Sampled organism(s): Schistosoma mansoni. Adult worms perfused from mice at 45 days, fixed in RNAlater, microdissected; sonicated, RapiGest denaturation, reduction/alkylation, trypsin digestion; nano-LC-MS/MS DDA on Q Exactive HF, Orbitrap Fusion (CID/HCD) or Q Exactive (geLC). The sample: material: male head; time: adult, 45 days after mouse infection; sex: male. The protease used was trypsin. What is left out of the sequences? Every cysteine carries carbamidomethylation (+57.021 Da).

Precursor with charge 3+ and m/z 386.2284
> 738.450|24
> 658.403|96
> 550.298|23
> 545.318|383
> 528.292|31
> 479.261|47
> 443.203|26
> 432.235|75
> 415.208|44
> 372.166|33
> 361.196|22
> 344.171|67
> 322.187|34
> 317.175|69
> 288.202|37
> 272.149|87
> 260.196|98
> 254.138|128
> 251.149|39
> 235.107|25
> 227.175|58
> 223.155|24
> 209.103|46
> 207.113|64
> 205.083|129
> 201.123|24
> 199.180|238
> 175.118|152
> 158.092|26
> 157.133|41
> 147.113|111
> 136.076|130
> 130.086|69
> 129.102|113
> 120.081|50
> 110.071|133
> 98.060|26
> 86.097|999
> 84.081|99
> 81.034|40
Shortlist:
* IAYAHLLDLK (90%)
Theoretical neutral mass: 1155.6652 Da; Explained intensity: 62%; Bond coverage: 3 of 9; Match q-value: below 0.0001; Protein's organism: Schistosoma mansoni; Precursor neutral mass: 1155.663 Da; Order taken from the database: I1-A4, H5-D8
Identified fragments: 147.113 y(1)+; 260.196 y(2)+; 738.450 y(6)+; 129.102 y(1)-H2O+; 130.086 y(1)-NH3+; 157.133 a(2)+; 199.180 int(LL-CO); 207.113 int(AY-CO); 209.103 int(AH); 223.155 int(HL-CO); 227.175 int(LL); 235.107 int(AY); 251.149 int(HL); 322.187 int(AHL); 372.166 int(YAH); 443.203 int(AYAH); 479.261 int(HLLD); 84.081 imm K-NH3; 86.097 imm L/I; 110.071 imm H; 136.076 imm Y